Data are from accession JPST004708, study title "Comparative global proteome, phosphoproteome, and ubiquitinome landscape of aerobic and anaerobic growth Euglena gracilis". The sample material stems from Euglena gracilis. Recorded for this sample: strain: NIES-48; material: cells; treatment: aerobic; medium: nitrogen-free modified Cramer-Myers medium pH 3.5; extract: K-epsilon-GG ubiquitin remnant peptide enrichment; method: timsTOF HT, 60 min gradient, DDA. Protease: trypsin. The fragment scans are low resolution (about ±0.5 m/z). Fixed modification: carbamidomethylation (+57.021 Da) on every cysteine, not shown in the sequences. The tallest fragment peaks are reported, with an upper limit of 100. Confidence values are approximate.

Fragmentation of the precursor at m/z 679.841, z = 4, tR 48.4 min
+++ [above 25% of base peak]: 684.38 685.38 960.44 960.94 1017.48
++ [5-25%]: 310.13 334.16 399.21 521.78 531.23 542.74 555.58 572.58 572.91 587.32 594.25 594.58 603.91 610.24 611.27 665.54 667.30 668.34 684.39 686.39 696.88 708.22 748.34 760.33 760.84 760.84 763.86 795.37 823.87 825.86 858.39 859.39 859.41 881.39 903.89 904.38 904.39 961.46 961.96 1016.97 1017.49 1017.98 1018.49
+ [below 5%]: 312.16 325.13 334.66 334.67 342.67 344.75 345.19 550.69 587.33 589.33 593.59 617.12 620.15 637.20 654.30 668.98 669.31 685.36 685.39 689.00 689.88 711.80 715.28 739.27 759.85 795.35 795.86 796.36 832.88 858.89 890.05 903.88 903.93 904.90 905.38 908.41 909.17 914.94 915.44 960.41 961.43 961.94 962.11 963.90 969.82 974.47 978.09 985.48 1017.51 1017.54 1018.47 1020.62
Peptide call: ASEVFHGRM(ox)AM(ox)LGVAGCLIPELLGR (confidence 90%)
Molecular formula: C117H194N34O34S3; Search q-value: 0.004; Precursor neutral mass: 2715.335 Da; Order not fixed by the main ion series: A1-A15, G16-C17, E21-L22, L23-R25
Assigned peaks: 684.38 -> y6, 960.94 -> b18++, 1017.48 -> b19++, 904.39 -> b17++, 587.32 -> y5, 795.37 -> b15++, 345.19 -> y3